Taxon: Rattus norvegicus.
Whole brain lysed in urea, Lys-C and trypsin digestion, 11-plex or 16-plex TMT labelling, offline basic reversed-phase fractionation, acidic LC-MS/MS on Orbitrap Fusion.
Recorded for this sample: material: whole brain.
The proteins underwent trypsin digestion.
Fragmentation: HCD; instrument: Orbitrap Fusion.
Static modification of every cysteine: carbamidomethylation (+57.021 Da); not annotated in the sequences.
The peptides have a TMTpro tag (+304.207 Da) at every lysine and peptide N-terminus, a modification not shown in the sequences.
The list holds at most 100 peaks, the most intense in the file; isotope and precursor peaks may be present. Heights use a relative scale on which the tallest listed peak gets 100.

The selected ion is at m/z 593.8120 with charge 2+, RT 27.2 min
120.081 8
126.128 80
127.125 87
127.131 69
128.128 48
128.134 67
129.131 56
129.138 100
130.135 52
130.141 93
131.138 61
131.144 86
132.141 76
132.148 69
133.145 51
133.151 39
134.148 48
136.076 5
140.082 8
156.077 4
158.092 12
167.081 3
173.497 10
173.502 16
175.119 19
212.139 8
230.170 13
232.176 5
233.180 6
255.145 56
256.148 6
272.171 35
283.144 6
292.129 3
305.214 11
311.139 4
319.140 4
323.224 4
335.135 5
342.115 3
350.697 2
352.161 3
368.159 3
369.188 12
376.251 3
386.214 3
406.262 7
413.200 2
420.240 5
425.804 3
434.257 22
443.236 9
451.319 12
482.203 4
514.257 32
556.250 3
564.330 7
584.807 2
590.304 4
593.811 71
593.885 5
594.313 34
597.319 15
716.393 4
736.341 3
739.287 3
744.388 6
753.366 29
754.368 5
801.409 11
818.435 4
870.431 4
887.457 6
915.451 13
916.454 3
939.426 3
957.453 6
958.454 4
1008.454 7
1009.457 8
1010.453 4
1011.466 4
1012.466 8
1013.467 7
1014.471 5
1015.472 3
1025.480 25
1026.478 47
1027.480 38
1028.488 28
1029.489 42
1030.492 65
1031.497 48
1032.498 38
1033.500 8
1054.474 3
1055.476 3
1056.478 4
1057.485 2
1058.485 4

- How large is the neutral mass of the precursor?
  Taking the proton mass 1.00728 off the m/z and then multiplying by 2 gives 1185.609 Da.

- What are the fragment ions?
  imm(F) 120.08, tag reporter 126.13, tag reporter 127.13, tag reporter 127.13, tag reporter 128.13, tag reporter 128.13, tag reporter 129.13, tag reporter 129.14, tag reporter 130.14, tag reporter 130.14, tag reporter 131.14, tag reporter 131.14, tag reporter 132.14, tag reporter 132.15, tag reporter 133.15, tag reporter 133.15, tag reporter 134.15, imm(Y) 136.08, y1-NH3 158.09, y1 175.12, y2-NH3 255.15, y2-NH3 iso1 256.15, y2 272.17, whole tag 305.21, internal FGN 319.14, internal YFG 368.16, y3-NH3 369.19, y3 386.21, a1 406.26, b1 434.26, y4 443.24, internal YFGN 482.20, precursor-H2O++ 584.81, y5 590.30, precursor++ 593.81, precursor++ iso1 594.31, b2 597.32, a3 716.39, y6-NH3 736.34, b3 744.39, y6 753.37, y6 iso1 754.37, b4 801.41, a5 887.46, b5 915.45, b5 iso1 916.45

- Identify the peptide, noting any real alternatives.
  EYFGNPR
Certainty: 0.99

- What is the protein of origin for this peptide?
  Integrin beta (rCG_52552, A6IRK0), residues 52 to 58 (not unique: other genes encoding it, 1).

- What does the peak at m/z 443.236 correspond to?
  m/z 443.236 is due to y4, that is, the last 4 residues (GNPR), charge 1+.

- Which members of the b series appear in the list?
  b1, b2, b3, b4 and b5.

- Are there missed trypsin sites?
  Zero missed sites.